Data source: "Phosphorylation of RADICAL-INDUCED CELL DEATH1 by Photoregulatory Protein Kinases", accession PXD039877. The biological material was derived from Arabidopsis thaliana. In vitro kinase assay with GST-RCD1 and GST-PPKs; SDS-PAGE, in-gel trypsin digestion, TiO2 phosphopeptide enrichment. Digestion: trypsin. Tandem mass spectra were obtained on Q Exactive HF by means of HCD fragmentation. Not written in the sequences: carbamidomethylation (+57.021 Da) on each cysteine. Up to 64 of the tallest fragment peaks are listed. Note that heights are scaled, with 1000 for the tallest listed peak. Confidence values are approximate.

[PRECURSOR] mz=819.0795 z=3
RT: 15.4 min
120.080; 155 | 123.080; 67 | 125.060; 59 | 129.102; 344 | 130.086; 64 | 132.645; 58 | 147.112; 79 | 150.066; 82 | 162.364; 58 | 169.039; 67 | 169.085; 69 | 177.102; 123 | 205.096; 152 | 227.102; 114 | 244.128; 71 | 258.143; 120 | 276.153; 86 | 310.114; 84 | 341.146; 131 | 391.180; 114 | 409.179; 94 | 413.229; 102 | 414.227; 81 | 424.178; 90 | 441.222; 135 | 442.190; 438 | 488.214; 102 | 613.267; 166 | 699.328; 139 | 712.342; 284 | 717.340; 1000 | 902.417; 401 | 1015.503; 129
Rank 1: GFVHGDVKPENFLLGQPGTADEK [highly likely, 90%]
Mods: none | Elemental formula: C110H167N29O35 | Calculated mass: 2454.2179 Da | Error: -0.5 ppm | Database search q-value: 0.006 | Precursor neutral mass: 2454.217 Da | Order not shown by the fragments: G1-F2, V3-H4, G5-D6, K8-L13, G15-Q16, P17-A20
Peaks accounted for: 717.34 y7, 442.19 int PGTAD, 902.42 y9, 129.10 y1-H2O, 712.34 b7, 613.27 b6, 120.08 Imm-F, 205.10 b2, 699.33 y7-H2O, 441.22 b4, 341.15 int PEN, 1015.50 y10, 177.10 a2, 258.14 y2-H2O, 391.18 y3, 227.10 int PE, 413.23 a4, 488.21 int PENF, 409.18 int VHGD, 276.15 y2, 310.11 int HGD, 147.11 y1, 130.09 y1-NH3